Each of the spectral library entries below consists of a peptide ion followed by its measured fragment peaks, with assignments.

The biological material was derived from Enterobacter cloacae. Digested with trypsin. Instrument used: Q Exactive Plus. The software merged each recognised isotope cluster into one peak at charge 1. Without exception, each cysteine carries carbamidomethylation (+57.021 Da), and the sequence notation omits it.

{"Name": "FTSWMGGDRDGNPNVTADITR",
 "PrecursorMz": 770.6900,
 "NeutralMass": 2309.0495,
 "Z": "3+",
 "peakList": [[159.092,12,"Imm-W"],[175.119,11,"y1"],[176.107,17],[186.090,4],[197.129,3,"internal IT-H2O"],[199.180,2],[200.140,4],[201.124,3,"internal VT"],[212.104,8,"internal NP"],[215.139,2,"internal IT"],[221.129,18,"a2"],[231.114,9,"b2-H2O"],[246.124,5,"internal SW-CO"],[249.123,10,"b2"],[274.120,9,"internal SW"],[276.067,2],[276.166,2,"y2"],[311.173,3,"internal PNV"],[318.146,14,"b3-H2O"],[332.126,2],[389.252,15,"y3"],[423.137,3],[493.766,8,"y9++"],[494.249,5],[504.220,3,"b4-H2O"],[504.284,2,"y4"],[575.316,11,"y5"],[670.344,5],[672.265,3],[676.365,39,"y6"],[738.380,3],[753.422,2],[763.348,2],[772.388,2,"y14++"],[775.434,14,"y7"],[785.443,3],[805.406,3],[820.886,7,"y16-NH3++"],[887.422,3],[889.472,11,"y8"],[901.441,2],[934.448,4],[962.445,5],[986.531,17,"y9"],[989.430,3],[1022.967,4,"y19-NH3++"],[1023.459,6,"y19-NH3++ isotope"],[1032.969,9],[1047.525,2],[1119.515,2],[1157.583,5,"y11"],[1297.583,2],[1324.538,19,"b12"],[1326.550,3],[1400.597,2],[1428.733,13,"y13"],[1600.777,11,"y15"],[1657.794,100,"y16"],[1771.811,9,"y17-NH3"],[1788.832,98,"y17"],[1957.895,5,"y18-NH3"],[1974.910,30,"y18"],[2061.945,88,"y19"],[2162.995,17,"y20"]]}
How sure: firm, 99%

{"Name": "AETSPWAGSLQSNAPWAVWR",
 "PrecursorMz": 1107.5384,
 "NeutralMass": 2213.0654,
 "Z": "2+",
 "peakList": [[159.092,6,"Imm-W"],[171.077,3],[175.119,13,"y1"],[201.087,7,"b2"],[212.103,5],[256.145,10,"internal PW-CO"],[272.173,6],[284.142,17,"internal PW"],[325.187,3],[355.177,12,"internal PWA"],[361.199,23,"y2"],[365.220,3],[371.157,7,"b4-H2O"],[408.226,5],[412.198,4,"internal PWAG"],[442.207,4,"internal SPWA"],[460.268,12,"y3"],[499.234,3,"internal PWAGS"],[531.306,9,"y4"],[555.254,4],[575.357,17],[594.304,4],[644.306,3,"a6"],[654.289,4,"b6-H2O"],[672.302,4,"b6"],[707.331,3],[717.386,3,"y5"],[725.330,6,"b7-H2O"],[743.337,6,"b7"],[814.437,52,"y6"],[866.452,3],[885.475,16,"y7"],[931.510,4],[982.472,4,"b10-H2O"],[999.511,15,"y8"],[1012.482,6],[1032.575,9],[1054.523,5],[1086.550,38,"y9"],[1195.596,3],[1197.589,4,"y10-NH3"],[1214.609,41,"y10"],[1218.651,12],[1222.607,20],[1259.660,5],[1327.692,19,"y11"],[1329.711,4],[1332.750,4],[1414.728,24,"y12"],[1429.776,4],[1448.697,13],[1453.736,5,"y13-H2O"],[1471.746,100,"y13"],[1501.720,4],[1525.757,3,"y14-NH3"],[1542.784,53,"y14"],[1602.780,3],[1660.812,3],[1728.864,14,"y15"],[1807.903,10,"y16-H2O"],[1825.916,67,"y16"],[1827.909,6],[1855.931,4],[1857.918,5]]}
How sure: firm, 99%